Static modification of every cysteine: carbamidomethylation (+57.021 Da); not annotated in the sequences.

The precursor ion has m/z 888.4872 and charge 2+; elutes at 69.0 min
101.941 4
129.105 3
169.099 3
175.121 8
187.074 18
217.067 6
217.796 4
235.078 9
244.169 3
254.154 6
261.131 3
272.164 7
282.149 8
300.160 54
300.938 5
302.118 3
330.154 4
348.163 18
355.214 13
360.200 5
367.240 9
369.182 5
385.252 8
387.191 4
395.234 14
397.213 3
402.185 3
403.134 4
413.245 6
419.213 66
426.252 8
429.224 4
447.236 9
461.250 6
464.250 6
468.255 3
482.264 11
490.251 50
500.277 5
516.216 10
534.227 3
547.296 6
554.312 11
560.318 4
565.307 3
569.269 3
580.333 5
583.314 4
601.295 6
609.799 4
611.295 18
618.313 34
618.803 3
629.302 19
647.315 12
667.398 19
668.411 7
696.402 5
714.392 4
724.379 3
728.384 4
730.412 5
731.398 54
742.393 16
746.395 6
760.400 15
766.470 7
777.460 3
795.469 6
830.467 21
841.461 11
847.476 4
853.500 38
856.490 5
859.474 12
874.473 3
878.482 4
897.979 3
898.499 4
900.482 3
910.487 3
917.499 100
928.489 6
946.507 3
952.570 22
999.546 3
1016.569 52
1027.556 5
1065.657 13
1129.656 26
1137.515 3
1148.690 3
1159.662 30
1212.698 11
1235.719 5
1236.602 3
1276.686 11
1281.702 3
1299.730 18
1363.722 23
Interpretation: EGLLSM[Oxidation]LVSVLQAPM[Oxidation]R
Reliability: near certain
Modifications: oxidation on M6 and oxidation on M15
Molecular formula: C76H134N20O24S2
Theoretical neutral mass: 1774.9321 Da
Bond coverage: 13 of 15
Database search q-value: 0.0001
Protein: Large ribosomal subunit protein uL10 (rplJ, A0A1D2L463)
Protein's organism: Brochothrix thermosphacta
Observed mass: 1774.960 Da
Fragment assignments: AP internal = 169.10, y1 = 175.12, b2 = 187.07, SM[Oxidation]-H2O internal = 217.07, SM[Oxidation] internal = 235.08, M[Oxidation]L internal = 261.13, a3 = 272.16, b3-H2O = 282.15, b3 = 300.16, LSM[Oxidation]-H2O internal = 330.15, LSM[Oxidation] internal = 348.16, y3-CH4SO = 355.21, M[Oxidation]LV internal = 360.20, a4 = 385.25, b4-H2O = 395.23, y3-NH3 = 402.19, b4 = 413.25, y3 = 419.21, y4-CH4SO = 426.25, SM[Oxidation]LV internal = 447.24, LLSM[Oxidation] internal = 461.25, b5-H2O = 482.26, y4 = 490.25, b5 = 500.28, y5-CH4SO = 554.31, b6-CH4SO = 583.31, y5 = 618.31, b6-H2O = 629.30, b6 = 647.32, y6-CH4SO = 667.40, b7-CH4SO = 696.40, y6 = 731.40, b7-H2O = 742.39, b7 = 760.40, y7-CH4SO = 766.47, b8-CH4SO = 795.47, y7 = 830.47, b8-H2O = 841.46, y8-CH4SO = 853.50, parent-CH4SO++ = 856.49, b8 = 859.47, y8 = 917.50, b9-H2O = 928.49, b9 = 946.51, y9-CH4SO = 952.57, y9-NH3 = 999.55, y9 = 1016.57, b10-H2O = 1027.56, y10-CH4SO = 1065.66, y10 = 1129.66, y11-CH4SO = 1212.70, y11 = 1276.69, y12-CH4SO = 1299.73, y12 = 1363.72

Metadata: Conditions of this sample: material: bacterial cells; medium: meat simulation medium; time: exponential growth phase. The digest was prepared with trypsin. Fragment spectra were generated by HCD and measured on Q Exactive HF-X.